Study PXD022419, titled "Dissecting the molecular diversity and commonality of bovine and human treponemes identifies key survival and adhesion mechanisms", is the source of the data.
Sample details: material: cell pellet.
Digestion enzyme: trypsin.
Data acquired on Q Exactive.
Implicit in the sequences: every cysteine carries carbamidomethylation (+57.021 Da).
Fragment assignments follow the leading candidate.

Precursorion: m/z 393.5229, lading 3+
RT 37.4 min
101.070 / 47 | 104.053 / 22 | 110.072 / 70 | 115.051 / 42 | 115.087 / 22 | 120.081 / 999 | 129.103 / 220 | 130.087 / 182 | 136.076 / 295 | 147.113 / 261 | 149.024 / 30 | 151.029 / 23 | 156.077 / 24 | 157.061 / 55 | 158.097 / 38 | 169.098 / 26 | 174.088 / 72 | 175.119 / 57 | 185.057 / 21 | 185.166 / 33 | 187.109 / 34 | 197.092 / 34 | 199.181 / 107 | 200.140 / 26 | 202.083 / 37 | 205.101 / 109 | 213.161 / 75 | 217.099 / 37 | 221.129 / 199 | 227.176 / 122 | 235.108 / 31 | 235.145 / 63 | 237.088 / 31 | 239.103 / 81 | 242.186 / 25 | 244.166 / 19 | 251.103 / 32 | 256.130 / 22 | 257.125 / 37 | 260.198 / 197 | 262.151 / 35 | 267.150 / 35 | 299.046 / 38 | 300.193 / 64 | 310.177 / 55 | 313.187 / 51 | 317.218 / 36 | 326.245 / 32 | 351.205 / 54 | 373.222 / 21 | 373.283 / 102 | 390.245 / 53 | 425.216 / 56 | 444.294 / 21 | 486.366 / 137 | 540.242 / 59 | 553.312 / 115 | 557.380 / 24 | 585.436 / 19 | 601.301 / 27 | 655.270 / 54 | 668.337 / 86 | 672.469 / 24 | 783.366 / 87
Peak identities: y1 (147.113); y3 (390.245); y4 (553.312); y5 (668.337); y6 (783.366); y1-H2O (129.103); y1-NH3 (130.087); y3-NH3 (373.222); a2 (221.129); internal YS (251.103); F immonium (120.081); Y immonium (136.076)
Call: TFFDDYSRK
Probability: 0.99
Formula: C54H75N13O17
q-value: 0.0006
Protein match: Uncharacterized protein (HMPREF9195_02279, A0AA87TE37)